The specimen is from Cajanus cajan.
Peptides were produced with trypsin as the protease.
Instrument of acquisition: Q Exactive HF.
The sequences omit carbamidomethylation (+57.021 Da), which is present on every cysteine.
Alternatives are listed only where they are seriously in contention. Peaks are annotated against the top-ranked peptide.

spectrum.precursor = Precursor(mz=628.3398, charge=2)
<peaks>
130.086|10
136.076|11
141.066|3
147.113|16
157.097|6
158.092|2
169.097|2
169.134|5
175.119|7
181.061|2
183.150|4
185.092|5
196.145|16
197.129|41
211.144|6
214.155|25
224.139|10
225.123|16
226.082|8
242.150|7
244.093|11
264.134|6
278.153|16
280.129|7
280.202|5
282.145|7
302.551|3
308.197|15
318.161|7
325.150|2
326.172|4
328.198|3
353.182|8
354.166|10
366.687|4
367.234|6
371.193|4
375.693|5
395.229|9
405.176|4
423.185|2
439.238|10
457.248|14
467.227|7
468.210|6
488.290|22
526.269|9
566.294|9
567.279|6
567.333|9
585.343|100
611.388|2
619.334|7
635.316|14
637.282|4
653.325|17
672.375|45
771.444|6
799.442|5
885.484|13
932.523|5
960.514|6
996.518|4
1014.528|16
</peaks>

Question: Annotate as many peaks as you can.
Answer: 130.086 is y1-NH3, 147.113 is y1, 157.097 is SP-CO internal, 183.150 is PI-CO internal, 185.092 is SP internal, 211.144 is PI internal, 214.155 is a2, 224.139 is b2-H2O, 225.123 is b2-NH3, 226.082 is EN-H2O internal, 242.150 is b2, 244.093 is EN internal, 264.134 is SPP-H2O internal, 278.153 is y2, 282.145 is SPP internal, 308.197 is PPI internal, 353.182 is b3-H2O, 354.166 is b3-NH3, 371.193 is b3, 395.229 is SPPI internal, 439.238 is PPIM internal, 467.227 is b4-H2O, 468.210 is b4-NH3, 488.290 is y4, 566.294 is b5-H2O, 567.279 is b5-NH3, 585.343 is y5, 619.334 is prec-H2O 2+, 653.325 is b6-H2O, 672.375 is y6, 771.444 is y7, 885.484 is y8, 960.514 is b9-H2O, 996.518 is y9-H2O, 1014.528 is y9

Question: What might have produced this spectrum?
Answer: QLENVSPPIMK (99%)

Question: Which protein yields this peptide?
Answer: Uncharacterized protein (KK1_004254, A0A151ST65), residues 254 to 264.

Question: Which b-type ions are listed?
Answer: b2 and b3.

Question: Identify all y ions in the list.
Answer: y1, y2, y4, y5, y6, y7, y8 and y9.

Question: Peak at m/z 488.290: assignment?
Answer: The peak at m/z 488.290 is y4: the last 4 residues (PIMK), charge 1+.